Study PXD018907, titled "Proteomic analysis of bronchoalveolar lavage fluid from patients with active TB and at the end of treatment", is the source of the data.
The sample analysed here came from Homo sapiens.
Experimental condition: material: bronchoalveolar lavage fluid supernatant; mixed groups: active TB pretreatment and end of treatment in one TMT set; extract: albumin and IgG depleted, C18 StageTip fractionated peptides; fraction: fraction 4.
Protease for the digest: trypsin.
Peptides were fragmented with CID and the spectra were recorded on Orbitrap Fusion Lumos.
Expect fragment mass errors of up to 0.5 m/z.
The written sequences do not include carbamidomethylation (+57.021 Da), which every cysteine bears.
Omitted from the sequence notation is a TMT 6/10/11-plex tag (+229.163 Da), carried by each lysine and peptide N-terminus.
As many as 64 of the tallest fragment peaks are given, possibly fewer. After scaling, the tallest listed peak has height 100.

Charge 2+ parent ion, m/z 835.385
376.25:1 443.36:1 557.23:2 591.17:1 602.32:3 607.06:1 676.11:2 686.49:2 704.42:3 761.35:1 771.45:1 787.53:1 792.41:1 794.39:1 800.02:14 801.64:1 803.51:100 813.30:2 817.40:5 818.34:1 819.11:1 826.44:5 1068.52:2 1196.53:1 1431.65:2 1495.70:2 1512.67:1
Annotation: 602.32 = b3+; 817.40 = a5+; 826.44 = prec-H2O++; 1196.53 = b8+; 1495.70 = b11+
Candidates, best first: {"WGEGWGFM[Oxidation]PSDR": 0.55, "WGEGW[Oxidation]GFMPSDR": 0.10, "something else": 0.35}
The doubt is over which residue is modified.